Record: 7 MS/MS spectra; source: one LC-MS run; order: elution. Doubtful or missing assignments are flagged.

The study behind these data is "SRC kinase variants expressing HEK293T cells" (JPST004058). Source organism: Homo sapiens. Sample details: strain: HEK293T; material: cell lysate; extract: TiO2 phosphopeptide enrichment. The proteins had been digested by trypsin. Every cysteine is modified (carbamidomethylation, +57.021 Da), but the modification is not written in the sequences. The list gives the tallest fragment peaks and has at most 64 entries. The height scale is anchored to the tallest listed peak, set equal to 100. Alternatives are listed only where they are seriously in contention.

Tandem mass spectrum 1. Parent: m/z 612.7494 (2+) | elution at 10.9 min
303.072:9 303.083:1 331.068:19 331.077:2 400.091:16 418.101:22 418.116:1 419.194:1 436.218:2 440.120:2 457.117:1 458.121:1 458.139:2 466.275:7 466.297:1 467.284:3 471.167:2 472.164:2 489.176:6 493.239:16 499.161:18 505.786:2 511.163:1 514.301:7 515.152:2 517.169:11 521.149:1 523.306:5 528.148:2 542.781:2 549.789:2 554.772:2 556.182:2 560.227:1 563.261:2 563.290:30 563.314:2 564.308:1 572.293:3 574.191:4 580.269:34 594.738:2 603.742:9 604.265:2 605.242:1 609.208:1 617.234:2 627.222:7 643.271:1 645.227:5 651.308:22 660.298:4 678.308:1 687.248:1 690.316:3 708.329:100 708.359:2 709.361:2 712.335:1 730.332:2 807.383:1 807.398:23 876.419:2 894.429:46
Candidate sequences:
  SY(ph)SVGASGSSSR	0.99
Error: +1.9 ppm; Taxon: Homo sapiens; Precursor neutral mass: 1223.484 Da
Fragment assignments: 303.072 [a2]; 331.068 [b2]; 400.091 [b3-H2O]; 418.101 [b3]; 419.194 [y4-NH3]; 436.218 [y4]; 489.176 [a4]; 493.239 [y5]; 499.161 [b4-H2O]; 517.169 [b4]; 556.182 [b5-H2O]; 560.227 [y11-H2O²⁺]; 574.191 [b5]; 580.269 [y6]; 603.742 [p-H2O²⁺]; 617.234 [a6]; 627.222 [b6-H2O]; 645.227 [b6]; 651.308 [y7]; 690.316 [y8-H2O]; 708.329 [y8]; 807.398 [y9]; 876.419 [y10-H2O]; 894.429 [y10]

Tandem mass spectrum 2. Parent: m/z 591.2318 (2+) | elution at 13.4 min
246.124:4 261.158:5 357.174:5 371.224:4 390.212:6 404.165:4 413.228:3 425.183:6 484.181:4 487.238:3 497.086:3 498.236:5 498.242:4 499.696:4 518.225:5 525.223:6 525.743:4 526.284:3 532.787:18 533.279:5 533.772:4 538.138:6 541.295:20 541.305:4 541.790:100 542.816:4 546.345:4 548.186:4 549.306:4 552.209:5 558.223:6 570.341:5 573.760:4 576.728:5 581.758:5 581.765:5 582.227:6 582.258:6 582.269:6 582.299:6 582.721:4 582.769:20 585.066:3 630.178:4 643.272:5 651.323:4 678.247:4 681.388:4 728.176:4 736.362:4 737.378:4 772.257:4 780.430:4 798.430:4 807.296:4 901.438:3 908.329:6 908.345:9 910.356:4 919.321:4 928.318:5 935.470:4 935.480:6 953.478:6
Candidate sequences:
  CLTEY(ph)SSNK	0.70
  CLTEYSS(ph)NK	0.10
  CLTEYS(ph)SNK	0.10
Taxon: Homo sapiens; Precursor neutral mass: 1180.449 Da
Fragment assignments under the best match: 246.124 [a2]; 261.158 [y2]; 582.227 [p-H2O²⁺]; 582.721 [p-NH3²⁺]; 678.247 [y5]; 807.296 [y6]; 908.345 [y7]

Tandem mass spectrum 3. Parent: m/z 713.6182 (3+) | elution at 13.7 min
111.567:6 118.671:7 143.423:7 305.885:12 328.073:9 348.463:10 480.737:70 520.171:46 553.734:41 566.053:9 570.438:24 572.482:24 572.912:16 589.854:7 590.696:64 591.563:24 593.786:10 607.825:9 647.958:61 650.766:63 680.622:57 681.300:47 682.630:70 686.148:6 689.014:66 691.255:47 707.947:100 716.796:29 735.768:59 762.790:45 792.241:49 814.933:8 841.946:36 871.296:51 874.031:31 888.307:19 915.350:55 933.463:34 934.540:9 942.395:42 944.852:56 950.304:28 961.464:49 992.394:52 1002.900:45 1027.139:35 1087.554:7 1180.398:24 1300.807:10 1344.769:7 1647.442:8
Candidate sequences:
  HIISHSGNNPY(ph)GCEECGK	0.60
Precursor neutral mass: 2137.833 Da
Fragment assignments: 480.737 [b9²⁺]; 650.766 [b11²⁺]; 707.947 [p-NH3³⁺]; 888.307 [y15²⁺]; 944.852 [y16²⁺]; 992.394 [y17-H2O²⁺]

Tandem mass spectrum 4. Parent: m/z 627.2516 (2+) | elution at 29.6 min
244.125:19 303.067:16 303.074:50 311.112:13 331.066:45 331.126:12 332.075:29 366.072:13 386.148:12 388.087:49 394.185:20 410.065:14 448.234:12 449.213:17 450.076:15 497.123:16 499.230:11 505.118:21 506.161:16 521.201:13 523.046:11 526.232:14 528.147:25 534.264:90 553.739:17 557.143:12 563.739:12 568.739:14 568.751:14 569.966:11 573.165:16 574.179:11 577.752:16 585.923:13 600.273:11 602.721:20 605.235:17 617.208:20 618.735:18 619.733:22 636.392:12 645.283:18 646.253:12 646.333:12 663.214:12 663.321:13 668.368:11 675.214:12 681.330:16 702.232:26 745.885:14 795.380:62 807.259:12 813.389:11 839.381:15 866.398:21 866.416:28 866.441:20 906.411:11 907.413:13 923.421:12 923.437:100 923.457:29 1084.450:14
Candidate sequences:
  SY(ph)GANFSWNK	0.99
Error: -2.2 ppm; Taxon: Homo sapiens; Precursor neutral mass: 1252.489 Da
Fragment assignments: 244.125 [y2-NH3]; 303.074 [a2]; 331.066 [b2]; 388.087 [b3]; 534.264 [y4]; 573.165 [b5]; 618.735 [p-NH3²⁺]; 663.321 [y5-H2O]; 681.330 [y5]; 702.232 [b6-H2O]; 795.380 [y6]; 807.259 [b7]; 866.416 [y7]; 906.411 [y8-NH3]; 923.437 [y8]

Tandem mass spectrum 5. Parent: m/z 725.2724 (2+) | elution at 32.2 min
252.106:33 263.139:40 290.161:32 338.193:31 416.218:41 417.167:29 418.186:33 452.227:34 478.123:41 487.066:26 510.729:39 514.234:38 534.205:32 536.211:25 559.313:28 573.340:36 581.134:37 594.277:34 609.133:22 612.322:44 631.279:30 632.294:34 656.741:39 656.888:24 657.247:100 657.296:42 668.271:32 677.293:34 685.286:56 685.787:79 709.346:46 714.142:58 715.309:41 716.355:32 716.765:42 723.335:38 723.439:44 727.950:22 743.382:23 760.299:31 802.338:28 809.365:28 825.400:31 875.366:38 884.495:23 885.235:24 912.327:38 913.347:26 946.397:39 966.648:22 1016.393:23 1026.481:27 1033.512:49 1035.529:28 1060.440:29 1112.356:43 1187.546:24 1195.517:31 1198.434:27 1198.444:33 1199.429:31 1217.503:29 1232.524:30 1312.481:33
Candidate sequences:
  HNY(ph)Y(ph)FINYR	0.90
Error: -0.9 ppm; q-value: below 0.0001; Taxon: Homo sapiens; Precursor neutral mass: 1448.530 Da
Fragment assignments: 252.106 [b2]; 452.227 [y3]; 656.741 [y8²⁺]; 716.765 [p-NH3²⁺]; 885.235 [b5]; 1112.356 [b7]; 1198.434 [y7]; 1199.429 [y7 iso1]; 1312.481 [y8]

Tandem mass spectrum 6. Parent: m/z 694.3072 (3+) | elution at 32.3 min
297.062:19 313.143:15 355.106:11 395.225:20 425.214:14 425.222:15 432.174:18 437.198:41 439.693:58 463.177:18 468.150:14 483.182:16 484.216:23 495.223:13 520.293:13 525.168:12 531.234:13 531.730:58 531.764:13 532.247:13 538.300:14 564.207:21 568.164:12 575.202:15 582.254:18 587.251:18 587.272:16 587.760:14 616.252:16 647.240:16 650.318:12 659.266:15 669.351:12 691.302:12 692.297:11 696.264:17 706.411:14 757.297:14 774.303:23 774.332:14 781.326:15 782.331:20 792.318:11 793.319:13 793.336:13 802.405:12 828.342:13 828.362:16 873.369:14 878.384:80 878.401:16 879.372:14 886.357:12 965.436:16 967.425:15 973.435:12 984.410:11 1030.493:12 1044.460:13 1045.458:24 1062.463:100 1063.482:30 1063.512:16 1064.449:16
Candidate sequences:
  CTNSEVTVQPSPY(ph)LSYR	0.90
Error: +1.2 ppm; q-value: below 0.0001; Taxon: Homo sapiens; Precursor neutral mass: 2079.900 Da
Fragment assignments: 425.214 [y3]; 432.174 [int. TNSE]; 439.693 [y6²⁺]; 520.293 [y4-H2O]; 538.300 [y4]; 587.251 [y9-NH3²⁺]; 774.303 [b7-H2O]; 781.326 [y5]; 792.318 [b7]; 873.369 [b8-H2O]; 878.384 [y6]; 1044.460 [y8-H2O]; 1062.463 [y8]

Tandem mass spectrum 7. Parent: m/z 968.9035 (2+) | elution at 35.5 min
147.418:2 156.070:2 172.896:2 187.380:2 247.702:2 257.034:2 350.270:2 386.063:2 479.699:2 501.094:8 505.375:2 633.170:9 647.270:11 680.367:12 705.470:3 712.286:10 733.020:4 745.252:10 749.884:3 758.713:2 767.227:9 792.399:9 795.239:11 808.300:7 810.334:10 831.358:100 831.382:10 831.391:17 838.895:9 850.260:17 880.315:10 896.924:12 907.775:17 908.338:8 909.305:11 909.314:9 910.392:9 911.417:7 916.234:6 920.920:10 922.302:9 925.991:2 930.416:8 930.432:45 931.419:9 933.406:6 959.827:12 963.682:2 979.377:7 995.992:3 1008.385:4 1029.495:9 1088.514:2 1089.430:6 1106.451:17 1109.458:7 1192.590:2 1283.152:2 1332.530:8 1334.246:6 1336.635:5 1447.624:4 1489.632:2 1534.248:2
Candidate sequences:
  GYS(ph)DEIYVVPDDSQNR	0.80
  GY(ph)SDEIYVVPDDSQNR	0.05
Taxon: Homo sapiens; Precursor neutral mass: 1935.792 Da
Fragment assignments under the best match: 647.270 [b6-H3PO4]; 745.252 [b6]; 810.334 [b7-H3PO4]; 831.358 [y7]; 930.432 [y8]; 1029.495 [y9]; 1106.451 [b9]